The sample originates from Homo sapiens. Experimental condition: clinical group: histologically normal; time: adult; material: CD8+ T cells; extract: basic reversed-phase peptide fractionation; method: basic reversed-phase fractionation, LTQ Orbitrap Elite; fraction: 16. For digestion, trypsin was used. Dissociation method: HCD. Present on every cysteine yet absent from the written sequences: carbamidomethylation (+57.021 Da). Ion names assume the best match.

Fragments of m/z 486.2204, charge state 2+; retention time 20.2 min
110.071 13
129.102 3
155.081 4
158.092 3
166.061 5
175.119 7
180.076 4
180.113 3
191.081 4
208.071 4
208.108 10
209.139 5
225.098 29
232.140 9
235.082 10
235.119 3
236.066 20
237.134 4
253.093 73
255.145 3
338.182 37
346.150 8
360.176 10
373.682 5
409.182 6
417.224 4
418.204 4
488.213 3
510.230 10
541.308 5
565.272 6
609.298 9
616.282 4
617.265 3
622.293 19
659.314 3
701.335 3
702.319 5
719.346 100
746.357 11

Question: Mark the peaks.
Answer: 175.119 = y1 +R, 232.140 = y2 +G, 418.204 = y4 +GE, 565.272 = y5 +F, 622.293 = y6 +G, 719.346 = y7 +P, 360.176 = y7(2+), 253.093 = b2 +DH, 158.092 = y1-17, 701.335 = y7-18, 702.319 = y7-17, 235.082 = b2-18, 225.098 = a2, 155.081 = int. PG, 235.119 = int. HP, 488.213 = int. PGFGE, 110.071 = imm H

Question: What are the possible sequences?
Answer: DHPGFGEGR
Est. probability: 0.99

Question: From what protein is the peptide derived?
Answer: B-cell lymphoma/leukemia 11B (BCL11B, Q9C0K0), residues 301 to 309.